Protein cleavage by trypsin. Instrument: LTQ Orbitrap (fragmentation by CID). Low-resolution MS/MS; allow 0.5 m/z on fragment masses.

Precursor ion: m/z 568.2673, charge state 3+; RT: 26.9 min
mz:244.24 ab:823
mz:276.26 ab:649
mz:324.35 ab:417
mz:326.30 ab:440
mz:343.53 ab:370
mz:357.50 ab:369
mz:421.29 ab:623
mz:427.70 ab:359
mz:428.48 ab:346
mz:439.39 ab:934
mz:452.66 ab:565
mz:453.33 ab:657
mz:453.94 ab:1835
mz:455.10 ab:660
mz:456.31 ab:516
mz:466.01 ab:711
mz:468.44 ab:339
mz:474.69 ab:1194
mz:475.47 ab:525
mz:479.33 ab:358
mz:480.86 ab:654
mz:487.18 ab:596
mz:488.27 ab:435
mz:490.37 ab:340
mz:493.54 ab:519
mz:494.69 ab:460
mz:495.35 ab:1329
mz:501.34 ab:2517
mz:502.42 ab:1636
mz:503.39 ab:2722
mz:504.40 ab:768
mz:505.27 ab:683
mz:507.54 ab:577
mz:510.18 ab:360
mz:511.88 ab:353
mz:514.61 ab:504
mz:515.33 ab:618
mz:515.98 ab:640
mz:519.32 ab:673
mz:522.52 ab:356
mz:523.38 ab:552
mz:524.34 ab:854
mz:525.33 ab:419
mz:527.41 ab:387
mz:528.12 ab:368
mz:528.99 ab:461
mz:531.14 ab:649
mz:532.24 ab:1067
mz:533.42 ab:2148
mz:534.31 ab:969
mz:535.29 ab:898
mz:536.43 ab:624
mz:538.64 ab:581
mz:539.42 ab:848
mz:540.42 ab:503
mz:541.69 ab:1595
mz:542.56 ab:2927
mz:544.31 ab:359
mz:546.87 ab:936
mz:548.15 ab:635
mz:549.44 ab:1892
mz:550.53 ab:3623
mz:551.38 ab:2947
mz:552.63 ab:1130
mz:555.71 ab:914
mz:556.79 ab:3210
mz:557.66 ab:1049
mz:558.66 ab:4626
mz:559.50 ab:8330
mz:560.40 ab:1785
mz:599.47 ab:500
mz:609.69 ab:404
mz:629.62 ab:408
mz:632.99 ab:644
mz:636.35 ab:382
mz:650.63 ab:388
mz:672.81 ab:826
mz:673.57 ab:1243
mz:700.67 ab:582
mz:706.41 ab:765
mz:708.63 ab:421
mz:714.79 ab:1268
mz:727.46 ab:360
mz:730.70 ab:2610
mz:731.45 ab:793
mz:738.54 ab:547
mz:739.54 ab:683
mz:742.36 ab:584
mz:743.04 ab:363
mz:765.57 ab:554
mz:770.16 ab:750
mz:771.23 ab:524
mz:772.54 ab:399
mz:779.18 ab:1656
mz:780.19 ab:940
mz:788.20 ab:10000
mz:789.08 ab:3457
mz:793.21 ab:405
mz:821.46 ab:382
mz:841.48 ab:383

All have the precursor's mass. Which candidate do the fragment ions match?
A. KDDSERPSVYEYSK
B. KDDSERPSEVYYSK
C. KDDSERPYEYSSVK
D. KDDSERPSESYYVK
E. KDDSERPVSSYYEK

E. Matched b and y ions stand at 9 for A, 10 for B, 9 for C, 9 for D and 14 for E.

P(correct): 95%
Peak assignments:
439.39,y(3)+
672.81,y(11)++
730.70,y(12)++
788.20,y(13)++
244.24,b(2)+
714.79,b(12)++
779.18,b(13)++ or y(13)-H2O++